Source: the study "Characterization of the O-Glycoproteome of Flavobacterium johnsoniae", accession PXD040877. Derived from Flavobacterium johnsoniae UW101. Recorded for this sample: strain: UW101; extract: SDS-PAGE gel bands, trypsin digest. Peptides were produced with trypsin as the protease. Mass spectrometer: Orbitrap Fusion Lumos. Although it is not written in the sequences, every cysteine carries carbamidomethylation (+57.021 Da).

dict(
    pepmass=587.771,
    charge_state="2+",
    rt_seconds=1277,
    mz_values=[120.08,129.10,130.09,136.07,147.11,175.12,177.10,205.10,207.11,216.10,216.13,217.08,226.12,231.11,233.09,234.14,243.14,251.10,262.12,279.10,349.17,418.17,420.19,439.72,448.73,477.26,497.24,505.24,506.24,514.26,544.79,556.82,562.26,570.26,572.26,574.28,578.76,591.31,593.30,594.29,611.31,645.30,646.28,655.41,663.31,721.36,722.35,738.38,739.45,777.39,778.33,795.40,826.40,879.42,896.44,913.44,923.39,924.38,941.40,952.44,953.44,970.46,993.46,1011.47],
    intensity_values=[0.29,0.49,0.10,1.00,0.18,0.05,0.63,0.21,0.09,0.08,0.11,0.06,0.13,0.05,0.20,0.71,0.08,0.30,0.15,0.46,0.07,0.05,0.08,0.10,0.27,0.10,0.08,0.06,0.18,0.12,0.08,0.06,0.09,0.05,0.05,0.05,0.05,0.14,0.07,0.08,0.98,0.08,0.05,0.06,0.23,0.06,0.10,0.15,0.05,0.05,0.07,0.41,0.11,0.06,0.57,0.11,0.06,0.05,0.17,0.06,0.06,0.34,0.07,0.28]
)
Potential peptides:
1) YDTGFNKDSK (very strong)
Modified residues: none | Molecular formula: C51H75N13O19 | Backbone bonds with an ion: 9 of 9 | From protein: Beta-lactamase (Fjoh_1179, A5FKQ3) | Taxon: Flavobacterium johnsoniae | Neutral mass: 1173.527 Da
Explained peaks: 120.08 F immonium, 129.10 y1-H2O, 130.09 y1-NH3, 136.07 Y immonium, 147.11 y1, 177.10 int. GF-CO, 205.10 int. GF, 216.13 y2-H2O, 217.08 int. DT, 234.14 y2, 243.14 int. NK, 251.10 a2, 262.12 int. FN, 279.10 b2, 349.17 y3, 420.19 int. TGFN, 439.72 y8-H2O++, 448.73 y8++, 477.26 y4, 497.24 y9-H2O++, 505.24 int. FNKD, 506.24 y9++, 574.28 y5-NH3, 578.76 precursor-H2O++, 591.31 y5, 738.38 y6, 777.39 y7-H2O, 795.40 y7, 879.42 y8-NH3, 896.44 y8, 923.39 b8-H2O, 924.38 b8-NH3, 941.40 b8, 993.46 y9-H2O, 1011.47 y9